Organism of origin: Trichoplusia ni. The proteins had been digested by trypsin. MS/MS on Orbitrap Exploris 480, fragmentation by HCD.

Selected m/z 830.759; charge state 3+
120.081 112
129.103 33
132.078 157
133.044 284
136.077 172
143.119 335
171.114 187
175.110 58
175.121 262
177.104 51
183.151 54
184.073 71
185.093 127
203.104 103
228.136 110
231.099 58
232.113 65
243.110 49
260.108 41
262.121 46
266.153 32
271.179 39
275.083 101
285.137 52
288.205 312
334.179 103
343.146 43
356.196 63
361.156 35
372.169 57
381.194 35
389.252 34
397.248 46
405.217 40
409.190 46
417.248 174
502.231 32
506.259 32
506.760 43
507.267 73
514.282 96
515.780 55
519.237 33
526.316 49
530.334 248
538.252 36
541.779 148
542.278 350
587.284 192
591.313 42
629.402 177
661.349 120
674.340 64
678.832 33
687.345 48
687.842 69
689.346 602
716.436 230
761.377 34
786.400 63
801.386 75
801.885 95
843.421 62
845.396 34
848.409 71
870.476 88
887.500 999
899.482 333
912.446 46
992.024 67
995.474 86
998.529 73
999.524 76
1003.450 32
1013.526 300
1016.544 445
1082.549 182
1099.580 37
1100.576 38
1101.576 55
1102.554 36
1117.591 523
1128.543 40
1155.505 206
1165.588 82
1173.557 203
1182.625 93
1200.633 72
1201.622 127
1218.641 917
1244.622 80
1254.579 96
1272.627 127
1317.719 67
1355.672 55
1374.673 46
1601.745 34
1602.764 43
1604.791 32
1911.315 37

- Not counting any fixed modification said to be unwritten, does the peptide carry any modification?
  Yes. Present: carbamidomethylation on C10.

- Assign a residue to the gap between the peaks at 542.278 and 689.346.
  Between the peaks lies a gap of 147.068, matching phenylalanine (F), for which the residue mass is 147.068.

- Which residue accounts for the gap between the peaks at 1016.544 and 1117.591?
  Difference 101.047, in line with threonine (T) (residue mass 101.048).

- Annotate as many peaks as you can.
  175.121 is y1, 288.205 is y2, 417.248 is y3, 530.334 is y4, 629.402 is y5, 716.436 is y6, 887.500 is y8, 1016.544 is y9, 1117.591 is y10, 1218.641 is y11, 1317.719 is y12, 171.114 is b2, 334.179 is b3, 405.217 is b4, 542.278 is b5, 689.346 is b6, 786.400 is b7, 899.482 is b8, 1013.526 is b9, 507.267 is b9^2+, 1173.557 is b10, 587.284 is b10^2+, 1272.627 is b11, 687.345 is b12^2+, 271.179 is y2-NH3, 870.476 is y8-NH3, 998.529 is y9-H2O, 999.524 is y9-NH3, 1099.580 is y10-H2O, 1100.576 is y10-NH3, 1200.633 is y11-H2O, 1201.622 is y11-NH3, 1355.672 is b12-H2O, 678.832 is b12-NH3^2+, 143.119 is a2, 514.282 is a5, 661.349 is a6, 175.110 is internal TT-CO, 185.093 is internal TT-H2O, 203.104 is internal TT, 228.136 is internal IN, 231.099 is internal TE, 232.113 is internal C(cam)V-CO, 260.108 is internal C(cam)V, 275.083 is internal NC(cam), 285.137 is internal HF, 343.146 is internal C(cam)VT-H2O, 361.156 is internal C(cam)VT, 372.169 is internal YAH, 519.237 is internal YAHF, 120.081 is imm F, 133.044 is imm C(cam), 136.077 is imm Y, 687.842 is b12^2+ isotope

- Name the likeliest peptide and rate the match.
  AVYAHFPINC(cam)VTTEGNSVIEIR
Confidence: fairly high

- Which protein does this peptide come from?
  Large ribosomal subunit protein uL6 (LOC113497792, A0A7E5VYY3), residues 92 to 113.